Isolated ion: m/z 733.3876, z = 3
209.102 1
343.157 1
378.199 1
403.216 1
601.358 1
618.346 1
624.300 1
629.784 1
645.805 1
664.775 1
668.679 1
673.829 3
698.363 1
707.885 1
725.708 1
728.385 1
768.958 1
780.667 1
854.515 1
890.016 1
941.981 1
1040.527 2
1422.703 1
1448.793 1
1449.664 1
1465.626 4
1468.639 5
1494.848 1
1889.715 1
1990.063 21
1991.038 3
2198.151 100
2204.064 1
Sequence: AHPDKDWFHLVGLLHDLGK
Probability correct: 0.60
Runners-up: -
Precursor neutral mass: 2197.141 Da
Explained peaks: b2 (209.102), y11 2+ (601.358), b10 2+ (624.300), b11 2+ (673.829), y17 (1990.063), precursor (2198.151)

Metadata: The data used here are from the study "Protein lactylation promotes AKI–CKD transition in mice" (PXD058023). Sampled organism(s): Mus musculus. Proteolytic enzyme: trypsin. What were the spectra measured on? timsTOF Pro. Multiply charged fragments may be listed at their singly charged m/z, since the data were charge-deconvoluted.